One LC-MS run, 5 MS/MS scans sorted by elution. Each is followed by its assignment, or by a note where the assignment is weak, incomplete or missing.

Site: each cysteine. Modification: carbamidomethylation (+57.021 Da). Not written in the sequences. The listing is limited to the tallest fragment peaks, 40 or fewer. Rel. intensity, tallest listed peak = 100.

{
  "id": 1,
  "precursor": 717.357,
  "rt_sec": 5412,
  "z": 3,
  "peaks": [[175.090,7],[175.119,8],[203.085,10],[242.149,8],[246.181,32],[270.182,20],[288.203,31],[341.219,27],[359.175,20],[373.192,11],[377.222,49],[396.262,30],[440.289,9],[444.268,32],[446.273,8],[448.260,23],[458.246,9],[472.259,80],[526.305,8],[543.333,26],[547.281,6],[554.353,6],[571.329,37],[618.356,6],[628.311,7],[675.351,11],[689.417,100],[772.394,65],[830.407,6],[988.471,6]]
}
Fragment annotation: {"175.119": "y1+", "288.203": "y2+", "547.281": "y5+", "772.394": "y8+", "988.471": "y10+", "203.085": "b2+", "830.407": "b9+", "175.090": "a2+", "242.149": "internal LGA", "270.182": "internal VLG", "341.219": "internal VLGA"}
Rank 1: MATGEVLGALAM(+15.99)TDPGAGSDLR at M+1
Estimated probability: 90%
Theoretical neutral mass: 2148.0191 Da | Matched intensity: 28% | Neutral mass: 2149.049 Da (M+1 peak)

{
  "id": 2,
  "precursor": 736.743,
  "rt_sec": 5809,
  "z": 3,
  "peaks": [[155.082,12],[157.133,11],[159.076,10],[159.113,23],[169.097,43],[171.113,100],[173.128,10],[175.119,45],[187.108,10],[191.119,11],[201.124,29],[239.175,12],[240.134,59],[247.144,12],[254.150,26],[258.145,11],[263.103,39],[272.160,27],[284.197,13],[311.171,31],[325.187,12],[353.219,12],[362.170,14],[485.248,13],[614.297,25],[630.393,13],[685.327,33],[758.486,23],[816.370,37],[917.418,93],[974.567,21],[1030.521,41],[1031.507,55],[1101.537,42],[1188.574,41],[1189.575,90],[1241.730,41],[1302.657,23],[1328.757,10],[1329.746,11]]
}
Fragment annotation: {"175.119": "y1+", "630.393": "y6+", "758.486": "y7+", "974.567": "y9+", "1241.730": "y12+", "1328.757": "y13+", "187.108": "b2+", "258.145": "b3+", "169.097": "b2-H2O+", "240.134": "b3-H2O+", "159.113": "a2+", "254.150": "internal GIT-H2O", "272.160": "internal GIT", "362.170": "internal DFV"}
Rank 1: VSAFDFVLSPGITDKGALLTR at M+1
Estimated probability: 90%
Theoretical neutral mass: 2206.1998 Da | Matched intensity: 31% | Neutral mass: 2207.207 Da (M+1 peak)

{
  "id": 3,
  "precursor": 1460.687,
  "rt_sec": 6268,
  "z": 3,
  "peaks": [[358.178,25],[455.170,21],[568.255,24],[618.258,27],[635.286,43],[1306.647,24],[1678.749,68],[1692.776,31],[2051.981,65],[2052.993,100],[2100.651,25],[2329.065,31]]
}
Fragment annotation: {"1692.776": "y14+", "455.170": "b4+", "568.255": "b5+", "1306.647": "b12+", "1678.749": "b15+", "2051.981": "b18+", "358.178": "internal PPY", "635.286": "internal PPYYN", "2052.993": "b18+ isotope"}
Rank 1: DAMHIPITDAQLEENPYLPPYYNPGPQDETIQYM(+15.99)LER at M+2
Estimated probability: 55%
Runners-up: something else [45%]
Neutral mass: 4379.039 Da (M+2 peak)

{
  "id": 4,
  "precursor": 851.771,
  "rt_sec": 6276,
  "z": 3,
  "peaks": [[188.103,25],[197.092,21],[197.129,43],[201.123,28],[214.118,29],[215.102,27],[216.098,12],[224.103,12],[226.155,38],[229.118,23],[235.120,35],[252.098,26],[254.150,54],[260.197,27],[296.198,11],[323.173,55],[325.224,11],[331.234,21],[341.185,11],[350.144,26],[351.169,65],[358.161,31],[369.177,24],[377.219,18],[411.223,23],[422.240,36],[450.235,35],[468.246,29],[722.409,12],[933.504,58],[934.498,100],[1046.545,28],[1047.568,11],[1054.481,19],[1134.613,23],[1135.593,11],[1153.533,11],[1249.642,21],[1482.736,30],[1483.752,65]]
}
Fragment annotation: {"260.197": "y2+", "331.234": "y3+", "722.409": "y6+", "934.498": "y8+", "1047.568": "y9+", "1134.613": "y10+", "1249.642": "y11+", "1483.752": "y13+", "214.118": "b2+", "197.092": "b2-NH3+", "351.169": "b4-NH3+", "450.235": "b5-NH3+", "254.150": "internal GPV", "296.198": "internal PVV", "350.144": "internal PHD", "358.161": "internal DIE", "411.223": "internal PVVD"}
Rank 1: VNGPVVDIEFPHDSIPDIYN(+0.98)ALK
Estimated probability: 85%
Runners-up: something else [15%]
Theoretical neutral mass: 2552.2799 Da | Matched intensity: 48% | Neutral mass: 2552.291 Da

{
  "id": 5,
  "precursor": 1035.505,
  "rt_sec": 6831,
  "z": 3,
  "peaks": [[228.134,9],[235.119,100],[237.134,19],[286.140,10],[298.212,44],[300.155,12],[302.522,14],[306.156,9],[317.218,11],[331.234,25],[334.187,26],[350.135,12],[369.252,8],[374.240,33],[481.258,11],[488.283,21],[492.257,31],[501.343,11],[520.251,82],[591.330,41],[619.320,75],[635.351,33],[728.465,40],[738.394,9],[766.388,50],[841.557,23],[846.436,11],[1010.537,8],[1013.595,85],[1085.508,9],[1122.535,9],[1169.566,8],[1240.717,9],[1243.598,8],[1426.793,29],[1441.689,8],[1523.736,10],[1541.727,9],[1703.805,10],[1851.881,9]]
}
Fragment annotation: {"317.218": "y3+", "374.240": "y4+", "488.283": "y5+", "635.351": "y6+", "1010.537": "y9+", "1169.566": "y21++", "286.140": "b3+", "520.251": "b5+", "619.320": "b6+", "766.388": "b7+", "1122.535": "b11+", "1441.689": "b26-H2O++", "492.257": "a5+", "738.394": "a7+", "228.134": "internal GLG", "306.156": "internal APH", "334.187": "internal PHV", "481.258": "internal PHVF"}
Rank 1: VDAPHVFPMAGPPMFLRDDLFDFNGLGK at M+1
Estimated probability: 90%
Theoretical neutral mass: 3102.5096 Da | Matched intensity: 45% | Neutral mass: 3103.493 Da (M+1 peak)

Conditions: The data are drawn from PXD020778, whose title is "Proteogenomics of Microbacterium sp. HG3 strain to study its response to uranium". Derived from Microbacterium sp. Experimental condition: strain: HG3. Cleaved with trypsin. Acquired on Q Exactive HF.